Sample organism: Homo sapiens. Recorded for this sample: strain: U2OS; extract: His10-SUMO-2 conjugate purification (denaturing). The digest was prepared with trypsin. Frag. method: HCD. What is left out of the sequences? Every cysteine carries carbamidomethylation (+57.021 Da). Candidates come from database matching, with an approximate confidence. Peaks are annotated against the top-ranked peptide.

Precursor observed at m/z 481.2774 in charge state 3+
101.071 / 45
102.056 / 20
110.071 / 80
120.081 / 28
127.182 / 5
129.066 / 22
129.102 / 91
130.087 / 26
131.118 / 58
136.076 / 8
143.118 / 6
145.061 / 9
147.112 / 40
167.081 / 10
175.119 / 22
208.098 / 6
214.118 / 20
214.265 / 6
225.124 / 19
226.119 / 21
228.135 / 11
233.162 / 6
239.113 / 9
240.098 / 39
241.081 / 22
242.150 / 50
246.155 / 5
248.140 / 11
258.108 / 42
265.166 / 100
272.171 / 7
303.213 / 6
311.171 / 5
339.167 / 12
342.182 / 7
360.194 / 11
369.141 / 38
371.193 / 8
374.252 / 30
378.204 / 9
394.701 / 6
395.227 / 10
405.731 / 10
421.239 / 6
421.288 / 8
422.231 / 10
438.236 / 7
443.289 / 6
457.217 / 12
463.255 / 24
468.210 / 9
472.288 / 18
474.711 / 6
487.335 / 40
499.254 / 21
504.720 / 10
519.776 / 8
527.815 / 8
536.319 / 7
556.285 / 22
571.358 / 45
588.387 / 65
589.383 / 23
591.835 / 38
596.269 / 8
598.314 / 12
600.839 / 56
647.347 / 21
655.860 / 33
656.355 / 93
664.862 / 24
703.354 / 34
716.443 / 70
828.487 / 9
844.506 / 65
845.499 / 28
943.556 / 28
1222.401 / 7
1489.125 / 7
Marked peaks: imm. Q = 101.071, imm. E = 102.056, y1-H2O = 129.102, y1-NH3 = 130.087, y1 = 147.112, b2-NH3 = 225.124, internal QV = 228.135, internal QE-H2O = 240.098, b2 = 242.150, internal QE = 258.108, y2 = 303.213, b3 = 371.193, y3 = 374.252, y8++ = 472.288, y4 = 487.335, b4 = 499.254, y9++ = 536.319, y5-NH3 = 571.358, y5 = 588.387, y10-H2O++ = 591.835, b5 = 598.314, y10++ = 600.839, y11-H2O++ = 655.860, y11-NH3++ = 656.355, y11++ = 664.862, y6 = 716.443, y7 = 844.506, y8 = 943.556
Candidate sequences:
* IQEQVQQTLARK (99%)
Modified residues: none
Calculated monoisotopic mass: 1440.8049 Da
Precursor error: +3.8 ppm
Backbone bonds with an ion: 11 of 11
Protein match: Plakophilin-2 (PKP2, Q99959)
Location: 56-67
Protein's organism: Homo sapiens
Measured neutral mass: 1440.810 Da